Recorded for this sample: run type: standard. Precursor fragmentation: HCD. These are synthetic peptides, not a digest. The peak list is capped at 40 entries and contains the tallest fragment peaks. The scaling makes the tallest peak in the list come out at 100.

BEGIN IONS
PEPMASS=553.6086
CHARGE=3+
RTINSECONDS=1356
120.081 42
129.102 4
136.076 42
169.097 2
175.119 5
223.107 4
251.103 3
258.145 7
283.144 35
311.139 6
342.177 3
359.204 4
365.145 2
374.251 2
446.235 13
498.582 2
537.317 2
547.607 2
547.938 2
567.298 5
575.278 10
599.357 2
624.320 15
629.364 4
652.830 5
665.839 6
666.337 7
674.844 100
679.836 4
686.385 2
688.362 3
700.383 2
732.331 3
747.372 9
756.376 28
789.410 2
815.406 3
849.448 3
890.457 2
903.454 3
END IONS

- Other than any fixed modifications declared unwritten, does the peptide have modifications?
  No reportable modification.

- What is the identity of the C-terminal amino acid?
  R (arginine).

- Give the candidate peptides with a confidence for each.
  FYTNSRTTIESPSR (99%)

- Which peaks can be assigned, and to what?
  [(175.12, "y1"), (359.20, "y3"), (446.24, "y4"), (575.28, "y5"), (688.36, "y6"), (789.41, "y7"), (890.46, "y8"), (567.30, "y10^2"), (624.32, "y11^2"), (674.84, "y12^2"), (756.38, "y13^2"), (311.14, "b2"), (342.18, "y3-NH3"), (665.84, "y12-H2O^2"), (666.34, "y12-NH3^2"), (747.37, "y13-H2O^2"), (283.14, "a2"), (547.61, "parent-H2O^3"), (547.94, "parent-NH3^3"), (120.08, "immonium F"), (136.08, "immonium Y")]
Probably co-isolated: KPYNNDIDYYAKR, charge 3, m/z 553.94; its peaks: y3 374.25, y4 537.32, y5 700.38, b6 732.33, y6 815.41